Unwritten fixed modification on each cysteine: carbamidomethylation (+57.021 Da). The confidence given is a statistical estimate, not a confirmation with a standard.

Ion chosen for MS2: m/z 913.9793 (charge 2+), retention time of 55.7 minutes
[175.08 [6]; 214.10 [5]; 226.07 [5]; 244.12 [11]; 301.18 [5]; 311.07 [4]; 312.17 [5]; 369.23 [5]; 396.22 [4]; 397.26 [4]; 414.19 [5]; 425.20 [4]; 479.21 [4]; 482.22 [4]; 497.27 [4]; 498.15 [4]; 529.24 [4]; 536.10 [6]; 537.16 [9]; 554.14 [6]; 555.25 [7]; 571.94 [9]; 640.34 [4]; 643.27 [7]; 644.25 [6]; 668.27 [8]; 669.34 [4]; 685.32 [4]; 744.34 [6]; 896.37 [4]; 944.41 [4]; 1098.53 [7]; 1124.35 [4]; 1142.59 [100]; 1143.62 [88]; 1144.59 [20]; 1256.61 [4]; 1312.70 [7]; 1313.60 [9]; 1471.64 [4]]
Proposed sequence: ENLGTGIPTTVTPEIER 99%
Calculated mass: 1825.9422 Da; Precursor error: +1.0 ppm; Backbone bonds with an ion: 8 of 16; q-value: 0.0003; From protein: Nebulin (NEB, P20929); Position in protein: 7919-7935; Taxon: Homo sapiens; Measured neutral mass: 1825.944 Da
Interpreted peaks: y1 at 175.08; y5 at 643.27; y6 at 744.34; y8 at 944.41; y10 at 1142.59; y10²⁺ at 571.94; y12 at 1312.70; b2 at 244.12; b4 at 414.19; b7 at 685.32; y4-NH3 at 529.24; b2-H2O at 226.07; b4-H2O at 396.22; b4-NH3 at 397.26; b5-H2O at 497.27; b5-NH3 at 498.15; b6-H2O at 554.14; b6-NH3 at 555.25; b7-NH3 at 668.27; b7-NH3+i at 669.34; y10+i at 1143.62

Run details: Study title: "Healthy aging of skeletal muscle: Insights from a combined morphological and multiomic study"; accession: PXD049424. Sample species: Homo sapiens. The sample: material: skeletal muscle biopsy; clinical group: healthy (no neuromuscular disorder); extract: whole tissue protein lysate, tryptic digest. Proteolysis: trypsin. The spectra come from Orbitrap Fusion Lumos, and fragmentation was by HCD. Fragment tolerance: 0.5 m/z.